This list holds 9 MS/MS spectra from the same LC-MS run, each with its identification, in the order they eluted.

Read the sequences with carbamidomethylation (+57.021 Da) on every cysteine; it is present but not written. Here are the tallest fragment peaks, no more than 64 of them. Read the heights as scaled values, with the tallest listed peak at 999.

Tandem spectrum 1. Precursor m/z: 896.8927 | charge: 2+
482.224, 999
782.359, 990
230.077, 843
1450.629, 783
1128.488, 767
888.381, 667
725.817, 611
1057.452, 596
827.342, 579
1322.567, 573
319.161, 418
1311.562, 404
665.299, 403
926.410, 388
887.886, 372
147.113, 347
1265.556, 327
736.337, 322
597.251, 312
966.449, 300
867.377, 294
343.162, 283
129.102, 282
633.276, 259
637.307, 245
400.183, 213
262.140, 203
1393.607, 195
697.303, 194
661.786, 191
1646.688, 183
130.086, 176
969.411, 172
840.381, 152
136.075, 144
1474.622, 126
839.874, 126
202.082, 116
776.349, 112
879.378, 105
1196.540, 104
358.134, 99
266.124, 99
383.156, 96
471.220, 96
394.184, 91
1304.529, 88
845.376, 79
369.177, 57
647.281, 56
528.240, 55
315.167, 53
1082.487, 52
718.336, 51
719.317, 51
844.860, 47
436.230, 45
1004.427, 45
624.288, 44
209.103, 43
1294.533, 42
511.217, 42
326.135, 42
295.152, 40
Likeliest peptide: NDIGAGHAMVTEDYGDK
Reliability: 99%
Could also be: none
Mods: none
Mass error: -1.4 ppm
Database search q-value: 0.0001
Fragment assignments: y1-H2O+ at 129.102 | y1-NH3+ at 130.086 | Imm-Y at 136.075 | y1+ at 147.113 | a2+ at 202.082 | int. HA at 209.103 | b2+ at 230.077 | y2+ at 262.140 | int. AGH at 266.124 | a3+ at 315.167 | y3+ at 319.161 | b3-NH3+ at 326.135 | b3+ at 343.162 | b4-NH3+ at 383.156 | b4+ at 400.183 | b5+ at 471.220 | y4+ at 482.224 | b6-NH3+ at 511.217 | b6+ at 528.240 | y5+ at 597.251 | y11++ at 633.276 | a7+ at 637.307 | y12++ at 661.786 | b7+ at 665.299 | y13++ at 697.303 | b8-NH3+ at 719.317 | y14++ at 725.817 | b8+ at 736.337 | y15++ at 782.359 | y7+ at 827.342 | y16++ at 839.874 | y16++ iso1 at 840.381 | b9+ at 867.377 | parent-H2O++ at 887.886 | parent-NH3++ at 888.381 | y8+ at 926.410 | b10+ at 966.449 | y9+ at 1057.452 | y10+ at 1128.488 | b12+ at 1196.540 | y11+ at 1265.556 | b13-NH3+ at 1294.533 | b13+ at 1311.562 | y12+ at 1322.567 | y13+ at 1393.607 | y14+ at 1450.629 | b14+ at 1474.622 | b16+ at 1646.688

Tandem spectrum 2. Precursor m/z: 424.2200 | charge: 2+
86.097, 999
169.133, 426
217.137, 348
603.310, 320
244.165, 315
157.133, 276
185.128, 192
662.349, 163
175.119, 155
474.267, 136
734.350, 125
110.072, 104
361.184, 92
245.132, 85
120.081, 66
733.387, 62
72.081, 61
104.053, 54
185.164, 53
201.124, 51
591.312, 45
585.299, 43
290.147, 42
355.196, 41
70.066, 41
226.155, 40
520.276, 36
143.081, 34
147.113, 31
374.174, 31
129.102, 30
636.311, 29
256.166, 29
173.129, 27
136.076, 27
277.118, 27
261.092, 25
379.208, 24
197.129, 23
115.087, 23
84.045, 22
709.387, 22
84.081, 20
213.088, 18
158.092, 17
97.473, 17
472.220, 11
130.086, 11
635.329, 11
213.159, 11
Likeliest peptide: LMELADR
Reliability: 99%
Could also be: none
Mods: none
Mass error: -1.8 ppm
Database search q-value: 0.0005
Fragment assignments: Imm-E-H2O at 84.045 | Imm-L/I at 86.097 | Imm-M at 104.053 | int. LA-CO at 157.133 | y1-NH3+ at 158.092 | y1+ at 175.119 | int. LA at 185.128 | a2+ at 217.137 | b2+ at 245.132 | int. ME at 261.092 | y2+ at 290.147 | y3+ at 361.184 | b3+ at 374.174 | y4+ at 474.267 | y5-H2O+ at 585.299 | y5+ at 603.310 | y6+ at 734.350

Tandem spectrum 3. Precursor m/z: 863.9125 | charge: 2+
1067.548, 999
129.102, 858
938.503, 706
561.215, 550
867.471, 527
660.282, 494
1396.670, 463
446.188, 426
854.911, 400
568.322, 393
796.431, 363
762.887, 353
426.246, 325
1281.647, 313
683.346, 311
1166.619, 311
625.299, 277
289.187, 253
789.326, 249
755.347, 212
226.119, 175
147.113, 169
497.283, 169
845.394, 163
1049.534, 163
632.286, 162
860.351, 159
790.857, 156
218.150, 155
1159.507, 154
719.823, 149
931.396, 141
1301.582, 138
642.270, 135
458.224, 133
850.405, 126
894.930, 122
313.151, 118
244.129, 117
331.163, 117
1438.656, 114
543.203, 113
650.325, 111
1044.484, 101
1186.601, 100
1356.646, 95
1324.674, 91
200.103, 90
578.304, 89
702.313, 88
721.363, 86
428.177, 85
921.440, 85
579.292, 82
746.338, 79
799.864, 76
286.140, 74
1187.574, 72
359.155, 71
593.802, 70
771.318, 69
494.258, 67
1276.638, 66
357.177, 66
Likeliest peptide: SDKDDVEAALDAAHAAK
Reliability: 99%
Could also be: none
Mods: none
Mass error: -3.8 ppm
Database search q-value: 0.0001
Fragment assignments: y1-H2O+ at 129.102 | y1+ at 147.113 | y2+ at 218.150 | int. DK at 244.129 | y3+ at 289.187 | b3-H2O+ at 313.151 | b3+ at 331.163 | int. DKD at 359.155 | y4+ at 426.246 | b4-H2O+ at 428.177 | b4+ at 446.188 | int. KDDV at 458.224 | y5+ at 497.283 | b5-H2O+ at 543.203 | b5+ at 561.215 | y6+ at 568.322 | a6+ at 632.286 | b6-H2O+ at 642.270 | b6+ at 660.282 | y7+ at 683.346 | b14++ at 719.823 | b15-H2O++ at 746.338 | b15++ at 755.347 | y15++ at 762.887 | b7-H2O+ at 771.318 | b7+ at 789.326 | b16++ at 790.857 | y8+ at 796.431 | parent-H2O++ at 854.911 | y9+ at 867.471 | b9+ at 931.396 | y10+ at 938.503 | b10+ at 1044.484 | y11-H2O+ at 1049.534 | y11+ at 1067.548 | b11+ at 1159.507 | y12+ at 1166.619 | y13+ at 1281.647 | b13+ at 1301.582 | y14+ at 1396.670 | b14+ at 1438.656

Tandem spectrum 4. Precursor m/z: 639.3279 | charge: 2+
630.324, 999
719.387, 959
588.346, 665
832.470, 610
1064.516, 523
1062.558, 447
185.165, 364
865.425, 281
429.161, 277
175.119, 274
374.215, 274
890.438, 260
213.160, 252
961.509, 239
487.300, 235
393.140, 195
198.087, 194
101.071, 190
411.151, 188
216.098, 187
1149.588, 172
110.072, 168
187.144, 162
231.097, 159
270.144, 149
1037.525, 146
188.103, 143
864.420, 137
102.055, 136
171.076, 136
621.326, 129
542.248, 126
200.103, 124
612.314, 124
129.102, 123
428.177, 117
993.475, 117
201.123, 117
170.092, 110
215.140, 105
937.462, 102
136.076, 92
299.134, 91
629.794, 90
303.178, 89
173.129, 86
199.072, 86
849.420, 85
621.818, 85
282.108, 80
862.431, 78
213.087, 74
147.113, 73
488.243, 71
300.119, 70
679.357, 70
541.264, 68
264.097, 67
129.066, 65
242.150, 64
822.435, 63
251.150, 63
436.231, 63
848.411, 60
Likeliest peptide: QSTELMTLAQR
Reliability: 99%
Could also be: none
Mods: none
Mass error: -2.6 ppm
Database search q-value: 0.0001
Fragment assignments: a1+ at 101.071 | Imm-E at 102.055 | y1+ at 175.119 | int. TL-CO at 187.144 | a2+ at 188.103 | b2-H2O+ at 198.087 | b2-NH3+ at 199.072 | int. AQ at 200.103 | int. TE-H2O at 213.087 | int. TL at 215.140 | b2+ at 216.098 | int. TE at 231.097 | b3-H2O+ at 299.134 | b3-NH3+ at 300.119 | y2+ at 303.178 | y3+ at 374.215 | b4-H2O+ at 428.177 | b4-NH3+ at 429.161 | y4+ at 487.300 | b5-H2O+ at 541.264 | b5-NH3+ at 542.248 | y5+ at 588.346 | parent-H2O++ at 630.324 | y6+ at 719.387 | y7+ at 832.470 | y8+ at 961.509 | y9+ at 1062.558 | y10+ at 1149.588

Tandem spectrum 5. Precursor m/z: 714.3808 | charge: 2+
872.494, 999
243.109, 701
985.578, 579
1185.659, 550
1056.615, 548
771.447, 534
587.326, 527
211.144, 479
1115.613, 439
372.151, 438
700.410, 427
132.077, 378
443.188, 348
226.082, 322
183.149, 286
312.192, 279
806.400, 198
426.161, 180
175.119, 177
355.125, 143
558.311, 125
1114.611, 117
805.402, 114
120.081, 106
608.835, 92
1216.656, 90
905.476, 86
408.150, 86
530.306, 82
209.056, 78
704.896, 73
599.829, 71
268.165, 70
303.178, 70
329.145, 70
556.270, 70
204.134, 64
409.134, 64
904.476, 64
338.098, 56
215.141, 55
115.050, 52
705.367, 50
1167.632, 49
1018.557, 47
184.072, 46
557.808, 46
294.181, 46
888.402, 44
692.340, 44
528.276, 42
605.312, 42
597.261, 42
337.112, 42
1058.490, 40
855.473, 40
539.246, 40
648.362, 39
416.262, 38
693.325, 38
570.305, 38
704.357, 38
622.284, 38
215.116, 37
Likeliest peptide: NQEALTALGNLQR
Reliability: 99%
Could also be: none
Mods: none
Mass error: -4.1 ppm
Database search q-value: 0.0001
Fragment assignments: y1+ at 175.119 | a2+ at 215.116 | int. LT at 215.141 | b2-NH3+ at 226.082 | b2+ at 243.109 | y2+ at 303.178 | int. QEA at 329.145 | b3-NH3+ at 355.125 | b3+ at 372.151 | y3+ at 416.262 | b4-NH3+ at 426.161 | b4+ at 443.188 | a5+ at 528.276 | y4+ at 530.306 | b5-NH3+ at 539.246 | b5+ at 556.270 | y5-NH3+ at 570.305 | y5+ at 587.326 | y12-H2O++ at 648.362 | y6+ at 700.410 | y7+ at 771.447 | y8-NH3+ at 855.473 | y8+ at 872.494 | y9+ at 985.578 | y10+ at 1056.615 | y11+ at 1185.659

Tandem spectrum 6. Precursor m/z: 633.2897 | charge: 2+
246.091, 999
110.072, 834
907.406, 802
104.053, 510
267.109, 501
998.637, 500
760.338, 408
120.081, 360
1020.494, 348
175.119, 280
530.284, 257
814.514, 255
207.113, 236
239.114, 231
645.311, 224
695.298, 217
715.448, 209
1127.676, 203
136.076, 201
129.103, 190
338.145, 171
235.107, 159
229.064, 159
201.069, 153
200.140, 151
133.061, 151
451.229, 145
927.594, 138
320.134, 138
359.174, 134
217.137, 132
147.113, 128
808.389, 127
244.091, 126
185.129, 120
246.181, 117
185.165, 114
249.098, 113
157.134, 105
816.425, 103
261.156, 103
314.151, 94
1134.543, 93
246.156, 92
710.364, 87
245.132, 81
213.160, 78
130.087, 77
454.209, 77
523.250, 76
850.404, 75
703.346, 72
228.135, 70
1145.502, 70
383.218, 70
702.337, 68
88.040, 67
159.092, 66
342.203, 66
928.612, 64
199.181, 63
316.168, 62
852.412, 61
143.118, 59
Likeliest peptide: MNIFDDFHAR
Reliability: 99%
Could also be: none
Mods: none
Mass error: -0.8 ppm
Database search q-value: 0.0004
Fragment assignments: Imm-D at 88.040 | Imm-M at 104.053 | Imm-H at 110.072 | Imm-F at 120.081 | y1+ at 175.119 | int. NI-CO at 200.140 | int. NI at 228.135 | b2-NH3+ at 229.064 | b2+ at 246.091 | y2+ at 246.156 | y5-H2O++ at 314.151 | b3+ at 359.174 | y3+ at 383.218 | y7++ at 454.209 | y4+ at 530.284 | y5+ at 645.311 | y6+ at 760.338 | y7+ at 907.406 | y8+ at 1020.494 | y9+ at 1134.543
Probable second peptide in the scan: HEAIVALATALR (2+, m/z 632.87): b2+ at 267.109 | b3+ at 338.145 | b4+ at 451.229 | y7+ at 715.448 | y8+ at 814.514 | y9+ at 927.594 | y10+ at 998.637 | y11+ at 1127.676

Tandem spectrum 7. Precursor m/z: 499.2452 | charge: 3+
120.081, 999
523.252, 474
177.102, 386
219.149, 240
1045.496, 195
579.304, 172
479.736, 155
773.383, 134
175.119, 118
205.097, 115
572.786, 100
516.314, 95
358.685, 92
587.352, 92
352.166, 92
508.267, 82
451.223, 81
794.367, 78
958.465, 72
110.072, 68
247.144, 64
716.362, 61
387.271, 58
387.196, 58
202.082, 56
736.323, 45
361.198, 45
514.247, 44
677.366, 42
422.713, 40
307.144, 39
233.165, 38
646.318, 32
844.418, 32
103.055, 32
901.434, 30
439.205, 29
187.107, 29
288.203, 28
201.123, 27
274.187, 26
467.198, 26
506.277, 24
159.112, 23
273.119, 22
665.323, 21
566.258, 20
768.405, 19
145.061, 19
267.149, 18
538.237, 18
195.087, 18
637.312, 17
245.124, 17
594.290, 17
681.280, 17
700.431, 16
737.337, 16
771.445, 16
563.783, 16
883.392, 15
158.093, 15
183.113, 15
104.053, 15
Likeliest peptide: GFFVSGGAGHAFWR
Reliability: 99%
Could also be: none
Mods: none
Mass error: -1.3 ppm
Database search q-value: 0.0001
Fragment assignments: Imm-H at 110.072 | Imm-F at 120.081 | int. SG at 145.061 | y1-NH3+ at 158.093 | int. VS-CO at 159.112 | y1+ at 175.119 | a2+ at 177.102 | int. VS at 187.107 | int. GH at 195.087 | int. SGG at 202.082 | b2+ at 205.097 | int. FV-CO at 219.149 | int. FV at 247.144 | int. SGGA at 273.119 | b3+ at 352.166 | y5++ at 358.685 | y2+ at 361.198 | y6++ at 387.196 | y7++ at 422.713 | y8++ at 451.223 | y9++ at 479.736 | y3+ at 508.267 | y10-H2O++ at 514.247 | y10++ at 523.252 | y11-H2O++ at 563.783 | y11++ at 572.786 | y4+ at 579.304 | y12-H2O++ at 637.312 | y12++ at 646.318 | y5+ at 716.362 | y6+ at 773.383 | y7+ at 844.418 | y9+ at 958.465 | y10+ at 1045.496

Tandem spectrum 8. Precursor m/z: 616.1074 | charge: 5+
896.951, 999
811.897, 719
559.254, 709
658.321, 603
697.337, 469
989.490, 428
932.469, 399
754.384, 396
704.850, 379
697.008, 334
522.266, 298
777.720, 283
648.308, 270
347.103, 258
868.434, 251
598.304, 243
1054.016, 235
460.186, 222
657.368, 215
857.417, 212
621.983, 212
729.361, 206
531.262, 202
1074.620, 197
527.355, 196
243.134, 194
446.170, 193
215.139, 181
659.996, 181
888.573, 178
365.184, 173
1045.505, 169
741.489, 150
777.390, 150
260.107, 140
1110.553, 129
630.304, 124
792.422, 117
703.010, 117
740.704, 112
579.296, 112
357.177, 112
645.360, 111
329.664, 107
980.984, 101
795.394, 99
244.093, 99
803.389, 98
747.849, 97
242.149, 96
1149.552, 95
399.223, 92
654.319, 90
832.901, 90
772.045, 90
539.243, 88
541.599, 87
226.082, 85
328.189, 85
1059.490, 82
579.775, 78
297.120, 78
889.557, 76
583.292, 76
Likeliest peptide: VCADLVAQLENAGLDVLHDDRDERPGAK
Reliability: 99%
Could also be: none
Mods: only the fixed ones
Mass error: -1.2 ppm
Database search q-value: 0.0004
Fragment assignments: int. LE-CO at 215.139 | int. EN-H2O at 226.082 | int. QL at 242.149 | int. LE at 243.134 | int. EN at 244.093 | b2+ at 260.107 | int. DLV at 328.189 | int. CAD at 347.103 | int. LEN at 357.177 | int. ADLV at 399.223 | b4+ at 446.170 | int. CADL at 460.186 | y9++ at 522.266 | a5+ at 531.262 | y14+++ at 541.599 | b5+ at 559.254 | y15+++ at 579.296 | y10++ at 579.775 | y16+++ at 598.304 | y17+++ at 621.983 | y11++ at 648.308 | y6+ at 657.368 | b6+ at 658.321 | y18+++ at 659.996 | y19+++ at 703.010 | y12++ at 704.850 | b7+ at 729.361 | y20+++ at 740.704 | y13++ at 754.384 | y14-NH3++ at 803.389 | y14++ at 811.897 | b8+ at 857.417 | y15++ at 868.434 | y16++ at 896.951 | y17++ at 932.469 | y18-NH3++ at 980.984 | y18++ at 989.490 | y19-NH3++ at 1045.505 | y19++ at 1054.016 | y20++ at 1110.553

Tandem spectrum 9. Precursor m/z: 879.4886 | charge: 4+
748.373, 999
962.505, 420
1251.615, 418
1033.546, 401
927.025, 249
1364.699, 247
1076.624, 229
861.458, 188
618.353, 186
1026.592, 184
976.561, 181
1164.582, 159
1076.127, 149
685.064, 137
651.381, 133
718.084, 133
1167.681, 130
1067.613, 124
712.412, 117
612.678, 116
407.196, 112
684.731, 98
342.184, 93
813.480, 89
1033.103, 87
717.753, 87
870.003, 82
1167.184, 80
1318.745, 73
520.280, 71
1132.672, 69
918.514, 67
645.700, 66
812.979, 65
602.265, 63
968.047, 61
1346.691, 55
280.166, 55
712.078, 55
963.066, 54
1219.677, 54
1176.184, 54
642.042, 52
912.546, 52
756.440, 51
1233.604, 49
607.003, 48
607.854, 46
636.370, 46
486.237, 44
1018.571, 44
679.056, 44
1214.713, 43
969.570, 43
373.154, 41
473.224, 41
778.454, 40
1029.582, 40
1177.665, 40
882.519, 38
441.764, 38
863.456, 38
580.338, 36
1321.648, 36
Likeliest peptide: AKPPLPAHVGLFGKPTVINNVLSMATIPMIMEK
Reliability: 90%
Could also be: none
Mods: none
Mass error: -0.7 ppm
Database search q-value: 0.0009
Fragment assignments: b3-NH3+ at 280.166 | int. IPM at 342.184 | y3+ at 407.196 | int. PMIM at 473.224 | y4+ at 520.280 | int. PMIME at 602.265 | b20+++ at 684.731 | b20+++ iso1 at 685.064 | b21+++ at 717.753 | b21+++ iso1 at 718.084 | y6+ at 748.373 | y7+ at 861.458 | b18++ at 912.546 | y8+ at 962.505 | b19++ at 969.570 | b20++ at 1026.592 | y9+ at 1033.546 | b21-NH3++ at 1067.613 | b21++ at 1076.127 | b21++ iso1 at 1076.624 | b22++ at 1132.672 | y10+ at 1164.582 | b23-H2O++ at 1167.184 | b23-NH3++ at 1167.681 | b23++ at 1176.184 | y11-H2O+ at 1233.604 | y11+ at 1251.615 | b26-H2O++ at 1318.745 | y12-H2O+ at 1346.691 | y12+ at 1364.699

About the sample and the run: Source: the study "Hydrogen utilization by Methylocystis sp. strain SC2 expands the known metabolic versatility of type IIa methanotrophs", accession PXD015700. This sample is of Methylocystis hydrogenophila origin. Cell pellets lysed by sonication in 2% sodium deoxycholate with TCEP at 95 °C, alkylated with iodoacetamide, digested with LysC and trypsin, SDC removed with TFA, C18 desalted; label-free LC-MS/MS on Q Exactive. Recorded for this sample: strain: SC2; material: cells. The proteins underwent trypsin digestion. For these measurements the instrument was Q Exactive.